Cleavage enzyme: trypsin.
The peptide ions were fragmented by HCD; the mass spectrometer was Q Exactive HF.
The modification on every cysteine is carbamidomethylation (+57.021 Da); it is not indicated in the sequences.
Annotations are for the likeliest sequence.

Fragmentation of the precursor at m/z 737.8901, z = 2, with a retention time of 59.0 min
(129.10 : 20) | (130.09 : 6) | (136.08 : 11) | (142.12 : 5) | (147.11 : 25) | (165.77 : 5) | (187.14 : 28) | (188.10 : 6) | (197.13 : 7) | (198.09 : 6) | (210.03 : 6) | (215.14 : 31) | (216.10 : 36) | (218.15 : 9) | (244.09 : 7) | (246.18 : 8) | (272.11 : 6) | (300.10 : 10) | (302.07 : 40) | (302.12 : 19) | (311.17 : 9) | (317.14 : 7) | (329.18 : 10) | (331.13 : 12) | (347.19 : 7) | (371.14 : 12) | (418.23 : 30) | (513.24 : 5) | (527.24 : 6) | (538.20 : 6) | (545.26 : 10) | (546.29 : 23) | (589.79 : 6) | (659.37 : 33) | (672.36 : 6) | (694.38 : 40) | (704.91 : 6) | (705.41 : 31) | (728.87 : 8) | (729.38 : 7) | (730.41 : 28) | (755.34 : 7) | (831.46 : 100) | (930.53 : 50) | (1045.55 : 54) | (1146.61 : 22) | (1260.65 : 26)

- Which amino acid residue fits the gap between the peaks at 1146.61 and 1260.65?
  The interval measures 114.04 and matches asparagine (N), residue mass 114.04.

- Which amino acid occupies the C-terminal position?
  K (lysine).

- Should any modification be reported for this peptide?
  No reportable modification.

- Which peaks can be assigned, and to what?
  147.11 -> y1 | 218.15 -> y2 | 347.19 -> y3 | 418.23 -> y4 | 546.29 -> y5 | 659.37 -> y6 | 730.41 -> y7 | 831.46 -> y8 | 930.53 -> y9 | 1045.55 -> y10 | 1146.61 -> y11 | 1260.65 -> y12 | 215.14 -> b2 | 329.18 -> b3 | 545.26 -> b5 | 129.10 -> y1-H2O | 130.09 -> y1-NH3 | 672.36 -> y13-H2O 2+ | 197.13 -> b2-H2O | 311.17 -> b3-H2O | 527.24 -> b5-H2O | 187.14 -> a2 | 729.38 -> parent-NH3 2+ | 188.10 -> internal-TN-CO | 198.09 -> internal-TN-H2O | 216.10 -> internal-TN | 317.14 -> internal-TNT | 331.13 -> internal-NTD

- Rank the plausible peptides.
  * LTNTDVTALQAEAK	very strong

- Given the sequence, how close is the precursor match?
  We calculate m/z 737.8910, so the error is -1.2 ppm.

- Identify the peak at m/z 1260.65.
  m/z 1260.65 represents y12, namely the last 12 residues (NTDVTALQAEAK), charge 1+.